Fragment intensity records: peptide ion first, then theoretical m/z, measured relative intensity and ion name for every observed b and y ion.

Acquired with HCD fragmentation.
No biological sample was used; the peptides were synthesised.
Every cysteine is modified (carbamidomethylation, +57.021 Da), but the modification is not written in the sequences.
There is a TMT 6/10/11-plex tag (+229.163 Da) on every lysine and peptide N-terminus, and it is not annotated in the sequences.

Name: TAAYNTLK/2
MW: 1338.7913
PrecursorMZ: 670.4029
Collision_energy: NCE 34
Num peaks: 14
331.218 68 b1
376.276 100 y1
402.255 59 b2
473.292 76 b3
489.360 35 y2
590.407 38 y3
636.355 41 b4
704.450 49 y4
750.398 38 b5
851.446 39 b6
867.514 49 y5
938.551 36 y6
964.530 28 b7
1009.588 43 y7

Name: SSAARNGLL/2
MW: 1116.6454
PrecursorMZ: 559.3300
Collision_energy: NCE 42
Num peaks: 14
132.102 23 y1
245.186 10 y2
317.202 29 b1
351.708 54 b5 2+
404.234 24 b2
408.730 20 b6 2+
437.241 24 b7 2+
475.271 100 b3
493.783 25 b8 2+
546.308 92 b4
572.352 9 y5
643.389 14 y6
714.426 13 y7
801.458 38 y8

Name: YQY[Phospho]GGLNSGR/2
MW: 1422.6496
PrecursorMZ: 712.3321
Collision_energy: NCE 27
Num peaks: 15
175.119 52 y1
232.140 30 y2
319.172 58 y3
393.234 100 b1
433.215 34 y4
521.292 26 b2
546.299 19 y5
660.342 15 y7
764.322 17 b3
878.365 24 b5
903.372 19 y8
991.449 44 b6
1031.431 15 y9
1192.524 14 b8
1249.545 15 b9

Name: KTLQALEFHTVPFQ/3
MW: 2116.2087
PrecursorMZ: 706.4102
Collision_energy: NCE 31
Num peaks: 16
147.076 26 y1
294.145 23 y2
391.198 100 y3
401.284 4 b3 2+
465.313 4 b4 2+
490.266 6 y4
500.831 4 b5 2+
557.373 6 b6 2+
621.895 38 b7 2+
695.429 45 b8 2+
763.958 38 b9 2+
814.482 40 b10 2+
864.016 19 b11 2+
1113.740 2 b6
1242.782 4 b7
1389.851 9 b8

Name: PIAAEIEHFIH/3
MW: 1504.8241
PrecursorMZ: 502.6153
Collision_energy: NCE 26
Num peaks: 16
156.077 53 y1
277.148 21 y4 2+
398.211 24 y6 2+
416.229 12 y3
440.307 27 b2
511.344 35 b3
545.808 28 b8 2+
553.288 37 y4
582.381 53 b4
619.343 19 b9 2+
675.885 31 b10 2+
682.331 28 y5
711.424 100 b5
795.415 20 y6
824.508 12 b6
953.551 15 b7

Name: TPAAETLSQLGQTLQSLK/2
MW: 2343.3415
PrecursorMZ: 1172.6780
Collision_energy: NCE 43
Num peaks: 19
331.218 100 b1
376.276 79 y1
489.360 28 y2
499.308 32 b3
570.345 26 b4
576.392 51 y3
699.387 43 b5
704.450 28 y4
800.435 38 b6
817.534 20 y5
913.519 23 b7
918.582 17 y6
1000.551 14 b8
1103.662 18 y8
1128.610 10 b9
1216.746 8 y9
1241.694 7 b10
1298.715 5 b11
1431.837 3 y11

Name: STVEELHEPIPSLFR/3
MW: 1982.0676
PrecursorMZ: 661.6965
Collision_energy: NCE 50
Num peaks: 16
175.119 30 y1
317.202 22 b1
322.187 7 y2
418.250 63 b2
435.271 4 y3
513.277 1 b7 2+
517.318 47 b3
522.303 5 y4
619.356 27 y5
646.361 100 b4
731.393 2 b11 2+
732.440 2 y6
775.404 80 b5
829.493 20 y7
888.488 10 b6
958.536 2 y8